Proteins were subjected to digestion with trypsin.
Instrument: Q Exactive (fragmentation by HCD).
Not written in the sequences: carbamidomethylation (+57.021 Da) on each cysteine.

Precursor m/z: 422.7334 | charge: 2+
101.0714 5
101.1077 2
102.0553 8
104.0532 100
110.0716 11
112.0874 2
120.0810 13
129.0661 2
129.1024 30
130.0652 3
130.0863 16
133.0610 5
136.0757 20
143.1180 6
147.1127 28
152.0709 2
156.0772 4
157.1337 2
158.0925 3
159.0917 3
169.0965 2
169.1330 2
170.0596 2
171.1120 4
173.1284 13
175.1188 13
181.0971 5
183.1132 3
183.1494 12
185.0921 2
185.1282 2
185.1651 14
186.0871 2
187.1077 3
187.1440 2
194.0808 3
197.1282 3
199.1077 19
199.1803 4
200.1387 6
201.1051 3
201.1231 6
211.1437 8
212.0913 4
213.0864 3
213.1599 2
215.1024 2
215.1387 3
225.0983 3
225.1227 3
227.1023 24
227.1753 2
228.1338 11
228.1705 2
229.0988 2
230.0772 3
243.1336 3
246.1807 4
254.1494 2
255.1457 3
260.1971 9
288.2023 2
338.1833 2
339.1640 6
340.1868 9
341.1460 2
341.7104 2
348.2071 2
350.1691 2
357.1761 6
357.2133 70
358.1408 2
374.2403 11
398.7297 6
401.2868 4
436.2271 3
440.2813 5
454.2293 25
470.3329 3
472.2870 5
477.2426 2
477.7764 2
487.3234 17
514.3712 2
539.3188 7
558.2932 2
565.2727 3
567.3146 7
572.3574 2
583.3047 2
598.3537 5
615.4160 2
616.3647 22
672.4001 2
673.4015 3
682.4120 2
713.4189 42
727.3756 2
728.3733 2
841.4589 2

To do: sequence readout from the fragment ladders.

A precursor at m/z 422.7334 with charge 2+ means a neutral mass of 843.452 Da.

Here is the y series, read from the C-terminus and starting from water plus a proton (19.018):
y1 147.1127: +128.0949 = K
y2 260.1971: +113.0844 = L/I
y3 374.2403: +114.0432 = N
y4 487.3234: +113.0831 = L/I
y5 616.3647: +129.0413 = E
y6 713.4189: +97.0542 = P
Subtract the last y ion from the whole peptide (MH+): 131.04 = M

b ions read from the N-terminal end; the starting point is a proton (1.007):
b2 229.0988: +228.0915 = tentatively D + L/I, or E + V, or M + P, or N + N, order unknown
b3 358.1408: +129.0420 = E

Peptide: MPEINIK | calculated mass: 843.452 Da. The mass differences alone cannot distinguish L from I.

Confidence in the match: 0.99
Labelled peaks: imm. M = 104.0532 | y6^2+ = 357.2133 | y6 = 713.4189 | y1-18 = 129.1024 | y1 = 147.1127 | internal-PEIN = 454.2293 | internal-PE = 227.1023 | y5 = 616.3647 | internal-PE-28 = 199.1077 | y4 = 487.3234 | y1-17 = 130.0863 | y3 = 374.2403 | internal-IN = 228.1338 | internal-PEI = 340.1868 | y2 = 260.1971 | imm. E = 102.0553 | internal-PEINI = 567.3146 | internal-IN-28 = 200.1387 | internal-EIN = 357.1761 | internal-EIN-18 = 339.1640 | y5-18 = 598.3537 | internal-EI = 243.1336 | a2 = 201.1051 | internal-EI-28 = 215.1387 | internal-EI-18 = 225.1227 | y6-18^2+ = 348.2071 | b2 = 229.0988 | imm. K = 101.1077 | b3 = 358.1408